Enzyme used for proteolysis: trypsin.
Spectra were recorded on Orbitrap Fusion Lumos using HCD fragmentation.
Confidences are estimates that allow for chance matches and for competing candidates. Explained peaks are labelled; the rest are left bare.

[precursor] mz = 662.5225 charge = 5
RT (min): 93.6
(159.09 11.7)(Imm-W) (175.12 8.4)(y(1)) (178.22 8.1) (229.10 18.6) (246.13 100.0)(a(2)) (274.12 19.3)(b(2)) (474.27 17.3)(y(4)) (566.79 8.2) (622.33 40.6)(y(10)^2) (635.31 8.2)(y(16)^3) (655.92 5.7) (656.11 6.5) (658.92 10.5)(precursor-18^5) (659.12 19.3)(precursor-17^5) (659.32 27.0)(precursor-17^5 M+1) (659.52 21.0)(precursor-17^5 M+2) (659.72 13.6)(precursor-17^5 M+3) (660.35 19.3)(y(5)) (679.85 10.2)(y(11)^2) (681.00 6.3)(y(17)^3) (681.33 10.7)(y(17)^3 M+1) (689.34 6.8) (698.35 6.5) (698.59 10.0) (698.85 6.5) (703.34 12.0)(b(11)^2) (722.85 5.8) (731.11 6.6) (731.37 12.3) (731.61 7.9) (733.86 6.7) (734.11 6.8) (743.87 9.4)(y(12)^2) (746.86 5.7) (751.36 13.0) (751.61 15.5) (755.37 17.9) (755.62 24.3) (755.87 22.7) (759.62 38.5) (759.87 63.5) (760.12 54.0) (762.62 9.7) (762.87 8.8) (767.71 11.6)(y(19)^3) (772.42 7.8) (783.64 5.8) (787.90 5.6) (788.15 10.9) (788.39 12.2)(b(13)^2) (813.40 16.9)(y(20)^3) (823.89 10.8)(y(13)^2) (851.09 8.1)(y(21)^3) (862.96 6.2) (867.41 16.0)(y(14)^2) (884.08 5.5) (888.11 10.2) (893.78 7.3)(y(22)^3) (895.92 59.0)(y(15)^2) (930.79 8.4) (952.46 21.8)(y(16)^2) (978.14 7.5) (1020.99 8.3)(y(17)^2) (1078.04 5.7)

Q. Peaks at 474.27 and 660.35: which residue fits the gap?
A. Measured gap 186.08 versus residue mass 186.08: a match to tryptophan (W).

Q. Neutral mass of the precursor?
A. That works out to 3307.576 Da: (m/z − 1.00728) × 5.

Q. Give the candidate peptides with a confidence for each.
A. C(+57.02)LNNQQLHFLHIGSC(+57.02)QDGRQLEWGLER (99%)

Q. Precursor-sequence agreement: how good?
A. The calculated m/z comes out at 662.5218, for an error of +1.0 ppm.

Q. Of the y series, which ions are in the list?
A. y1, y4, y5, y10, y11, y12, y13, y14, y15, y16, y17, y19, y20, y21 and y22.

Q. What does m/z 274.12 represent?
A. mz=274.12; ion=b(2); description=the first 2 residues (CL), charge 1+

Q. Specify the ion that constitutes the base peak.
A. You are looking at a(2) at m/z 246.13, which corresponds to the first 2 residues (CL), charge 1+, minus CO.